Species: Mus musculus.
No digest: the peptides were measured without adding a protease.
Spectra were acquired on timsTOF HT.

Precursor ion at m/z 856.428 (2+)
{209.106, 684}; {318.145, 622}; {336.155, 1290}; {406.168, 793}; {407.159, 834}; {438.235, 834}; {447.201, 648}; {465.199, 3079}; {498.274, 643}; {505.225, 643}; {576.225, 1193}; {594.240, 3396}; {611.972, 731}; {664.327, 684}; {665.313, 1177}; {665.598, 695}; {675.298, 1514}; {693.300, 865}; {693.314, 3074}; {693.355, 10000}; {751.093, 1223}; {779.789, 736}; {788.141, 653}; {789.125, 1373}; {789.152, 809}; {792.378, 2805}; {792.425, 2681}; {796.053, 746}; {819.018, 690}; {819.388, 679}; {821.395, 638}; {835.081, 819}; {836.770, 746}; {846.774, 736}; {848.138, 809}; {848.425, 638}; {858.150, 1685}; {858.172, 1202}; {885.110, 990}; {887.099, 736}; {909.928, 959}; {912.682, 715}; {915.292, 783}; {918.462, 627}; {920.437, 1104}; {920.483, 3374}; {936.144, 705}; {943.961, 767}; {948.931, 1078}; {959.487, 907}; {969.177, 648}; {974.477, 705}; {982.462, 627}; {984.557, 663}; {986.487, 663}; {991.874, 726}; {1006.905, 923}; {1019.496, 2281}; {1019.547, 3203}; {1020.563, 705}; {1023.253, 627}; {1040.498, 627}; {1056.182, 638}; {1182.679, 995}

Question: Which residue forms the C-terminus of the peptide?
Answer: K, lysine.

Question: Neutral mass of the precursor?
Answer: With 1.00728 as the proton mass, (m/z − 1.00728) × 2 = 1710.841 Da.

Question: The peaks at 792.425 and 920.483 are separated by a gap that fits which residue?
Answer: The interval measures 128.058 and matches glutamine (Q), residue mass 128.059.

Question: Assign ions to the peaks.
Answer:
318.145  b3-H2O
336.155  b3
438.235  y3
465.199  b4
576.225  b5-H2O
594.240  b5
665.313  a6
675.298  b6-H2O
693.314  b6
693.355  y6
792.378  b7
792.425  y7
920.437  b8
920.483  y8
1019.496  b9
1019.547  y9

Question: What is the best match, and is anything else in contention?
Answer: {"STFEEVVQVPSAYQK": "near certain, 99%"}